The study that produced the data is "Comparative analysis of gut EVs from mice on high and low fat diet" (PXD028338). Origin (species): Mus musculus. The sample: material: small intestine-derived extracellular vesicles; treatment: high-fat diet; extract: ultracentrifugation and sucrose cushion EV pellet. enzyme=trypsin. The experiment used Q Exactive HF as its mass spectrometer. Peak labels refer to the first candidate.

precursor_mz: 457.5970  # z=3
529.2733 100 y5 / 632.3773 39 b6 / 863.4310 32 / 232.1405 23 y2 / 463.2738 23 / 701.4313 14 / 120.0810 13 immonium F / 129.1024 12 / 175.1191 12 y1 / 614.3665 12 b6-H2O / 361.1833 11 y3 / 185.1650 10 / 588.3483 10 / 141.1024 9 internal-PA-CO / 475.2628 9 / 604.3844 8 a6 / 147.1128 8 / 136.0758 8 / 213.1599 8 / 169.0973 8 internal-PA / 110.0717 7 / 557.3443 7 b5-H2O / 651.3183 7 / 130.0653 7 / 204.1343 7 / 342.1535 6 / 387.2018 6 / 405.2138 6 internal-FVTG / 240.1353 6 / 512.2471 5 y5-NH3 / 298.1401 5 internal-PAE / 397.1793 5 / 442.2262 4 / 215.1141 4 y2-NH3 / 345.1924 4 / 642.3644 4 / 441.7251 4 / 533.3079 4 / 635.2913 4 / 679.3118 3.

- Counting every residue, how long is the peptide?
  13 residues long.

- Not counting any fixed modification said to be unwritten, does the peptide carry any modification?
  No reportable modification.

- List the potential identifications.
  KVFVTGPLPAEGR
Conf.: secure, 99%
Competing matches: none found

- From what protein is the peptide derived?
  Glyoxylate reductase/hydroxypyruvate reductase (Grhpr, Q91Z53), residues 8 to 20.